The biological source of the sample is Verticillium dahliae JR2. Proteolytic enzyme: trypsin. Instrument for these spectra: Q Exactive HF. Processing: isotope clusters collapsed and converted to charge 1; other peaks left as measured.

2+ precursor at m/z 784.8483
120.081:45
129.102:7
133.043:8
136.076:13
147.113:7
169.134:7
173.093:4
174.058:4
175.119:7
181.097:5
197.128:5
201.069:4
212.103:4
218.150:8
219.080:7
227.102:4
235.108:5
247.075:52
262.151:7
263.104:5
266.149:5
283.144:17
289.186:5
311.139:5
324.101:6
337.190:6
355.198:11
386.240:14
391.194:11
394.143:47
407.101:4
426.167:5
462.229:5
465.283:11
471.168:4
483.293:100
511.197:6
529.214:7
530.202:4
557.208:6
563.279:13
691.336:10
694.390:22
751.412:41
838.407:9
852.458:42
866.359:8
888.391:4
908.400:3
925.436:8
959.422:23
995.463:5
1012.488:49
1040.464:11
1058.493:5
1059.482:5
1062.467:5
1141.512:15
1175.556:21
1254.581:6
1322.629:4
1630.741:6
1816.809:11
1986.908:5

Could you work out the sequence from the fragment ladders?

The 2+ precursor ion, m/z 784.8483, has neutral mass 1567.682 Da.

Take water plus a proton (19.018) as the start and read the y series from the C-terminus:
y1 147.113: +128.095 = K
y2 218.150: +71.037 = A
y3 289.186: +71.036 = A
y4 386.240: +97.054 = P
y5 483.293: +97.053 = P
y7 694.390: +211.097 = a gap consistent with N + P
y8 751.412: +57.022 = G
y9 852.458: +101.046 = T
y10 1012.488: +160.030 = C(+57.02)
y11 1175.556: +163.068 = Y
y12 1322.629: +147.073 = F
End of the y ladder to MH+: 246.06 = a gap consistent with D + M

b series (read from the N-terminus; start 1.007, a proton):
b2 247.075: +246.068 = a gap consistent with D + M
b3 394.143: +147.068 = F
b4 557.208: +163.065 = Y

The steps fix [246.068]FYC[+57.0215]TG[211.097]PPAAK, where a mass stands for residues that they leave open.

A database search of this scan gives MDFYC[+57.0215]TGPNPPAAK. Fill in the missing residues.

MD weighs 246.067, for the gap of 246.068.
PN weighs 211.096, for the gap of 211.097.
The whole peptide comes to 1567.680 Da, against 1567.682 measured.

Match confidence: secure
Interpreted peaks: [(147.113, "y1"), (218.150, "y2"), (289.186, "y3"), (386.240, "y4"), (483.293, "y5"), (694.390, "y7"), (751.412, "y8"), (852.458, "y9"), (1012.488, "y10"), (1175.556, "y11"), (1322.629, "y12"), (247.075, "b2"), (394.143, "b3"), (557.208, "b4"), (129.102, "y1-18"), (995.463, "y10-17"), (219.080, "a2"), (529.214, "a4"), (212.103, "internal-PN"), (235.108, "internal-DF-28"), (263.104, "internal-DF"), (266.149, "internal-PPA"), (283.144, "internal-FY-28"), (311.139, "internal-FY"), (324.101, "internal-YC[+57.0215]"), (337.190, "internal-PPAA"), (426.167, "internal-DFY"), (471.168, "internal-FYC[+57.0215]"), (120.081, "F immonium"), (133.043, "C(cam) immonium"), (136.076, "Y immonium")]